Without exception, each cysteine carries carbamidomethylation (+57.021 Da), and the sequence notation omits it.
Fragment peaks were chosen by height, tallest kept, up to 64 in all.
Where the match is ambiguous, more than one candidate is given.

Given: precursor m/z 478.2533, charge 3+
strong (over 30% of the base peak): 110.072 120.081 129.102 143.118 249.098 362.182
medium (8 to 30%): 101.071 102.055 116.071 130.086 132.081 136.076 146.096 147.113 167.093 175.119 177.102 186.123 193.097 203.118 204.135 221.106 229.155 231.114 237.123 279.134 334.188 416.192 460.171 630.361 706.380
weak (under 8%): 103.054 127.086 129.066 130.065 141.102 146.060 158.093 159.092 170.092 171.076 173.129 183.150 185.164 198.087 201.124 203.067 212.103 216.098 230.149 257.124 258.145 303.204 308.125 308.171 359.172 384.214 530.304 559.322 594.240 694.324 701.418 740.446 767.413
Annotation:
immonium Q	101.071
immonium H	110.072
immonium F	120.081
y1-H2O	129.102
y1-NH3	130.086
a1	146.096
y1	147.113
y2-H2O	186.123
a2	203.118
y2	204.135
b2	231.114
AGQ internal	257.124
y3	303.204
GIH internal	308.171
b3	359.172
y8^2	384.214
b4	416.192
y6	559.322
y7	630.361
y8	767.413
Best hit: (+26)-FGQGIHHAAGQVGK
Probability: 0.85
Other candidates: nothing close
PTMs: an acetaldehyde adduct on the N-terminus; Calculated mass: 1431.7371 Da; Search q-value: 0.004; Protein match: Suprabasin (SBSN, Q6UWP8); Taxon: Homo sapiens; Precursor neutral mass: 1431.738 Da

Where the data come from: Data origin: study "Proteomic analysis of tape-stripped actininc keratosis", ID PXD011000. The biological material was derived from Homo sapiens. Recorded for this sample: material: skin stratum corneum (tape strip); clinical group: actinic keratosis lesion. Protein cleavage by trypsin. Fragmentation by HCD; spectra measured on Q Exactive.